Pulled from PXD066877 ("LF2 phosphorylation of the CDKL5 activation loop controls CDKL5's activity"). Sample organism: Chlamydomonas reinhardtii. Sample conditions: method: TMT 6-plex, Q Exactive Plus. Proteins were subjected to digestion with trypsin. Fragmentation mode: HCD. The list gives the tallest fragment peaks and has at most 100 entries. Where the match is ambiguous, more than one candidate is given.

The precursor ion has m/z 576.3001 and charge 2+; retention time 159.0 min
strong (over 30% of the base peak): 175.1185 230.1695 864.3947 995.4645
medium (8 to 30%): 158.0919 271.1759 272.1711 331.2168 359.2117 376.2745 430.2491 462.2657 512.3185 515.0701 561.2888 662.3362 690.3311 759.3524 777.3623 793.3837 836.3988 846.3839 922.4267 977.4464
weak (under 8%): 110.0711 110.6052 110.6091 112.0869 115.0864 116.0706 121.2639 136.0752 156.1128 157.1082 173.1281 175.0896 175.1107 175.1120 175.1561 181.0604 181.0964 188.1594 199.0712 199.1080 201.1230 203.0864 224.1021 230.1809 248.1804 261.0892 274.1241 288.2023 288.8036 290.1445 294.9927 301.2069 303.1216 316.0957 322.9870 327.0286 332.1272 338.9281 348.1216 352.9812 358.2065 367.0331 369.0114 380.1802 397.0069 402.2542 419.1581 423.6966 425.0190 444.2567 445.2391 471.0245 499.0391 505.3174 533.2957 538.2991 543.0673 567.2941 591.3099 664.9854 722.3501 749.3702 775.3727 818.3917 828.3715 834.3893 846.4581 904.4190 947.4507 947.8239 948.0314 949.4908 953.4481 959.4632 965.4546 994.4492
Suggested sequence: [TMT6plex]-EAMESSIR
Estimated confidence: 0.99
Lower-ranked matches: none in contention
Chemical formula: C44[13C]4H83N12[15N]O17S
Theoretical neutral mass: 1150.5855 Da
Mass error: +0.1 ppm
Backbone bonds with an ion: 7 of 7
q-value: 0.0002
Protein match: Tektin (CHLREDRAFT_24358, A8J8F6)
Observed mass: 1150.586 Da
Peaks accounted for:
- 112.0869: imm(R-NH3)
- 157.1082: y(1)-H2O
- 158.0919: y(1)-NH3
- 173.1281: internal SI-CO
- 175.0896: internal AM-CO
- 175.1185: y(1)
- 201.1230: internal SI
- 203.0864: internal AM
- 230.1695: intact tag
- 261.0892: internal ME
- 271.1759: y(2)-NH3
- 288.2023: y(2)
- 331.2168: a(1)
- 332.1272: internal AME
- 348.1216: internal MES
- 358.2065: y(3)-NH3
- 359.2117: b(1)
- 402.2542: a(2)
- 419.1581: internal AMES
- 430.2491: b(2)
- 444.2567: y(4)-H2O
- 445.2391: y(4)-NH3
- 462.2657: y(4)
- 533.2957: a(3)
- 561.2888: b(3)
- 567.2941: precursor-H2O++
- 591.3099: y(5)
- 662.3362: a(4)
- 690.3311: b(4)
- 722.3501: y(6)
- 749.3702: a(5)
- 759.3524: b(5)-H2O
- 775.3727: y(7)-H2O
- 777.3623: b(5)
- 793.3837: y(7)
- 836.3988: a(6)
- 846.3839: b(6)-H2O
- 864.3947: b(6)
- 959.4632: b(7)-H2O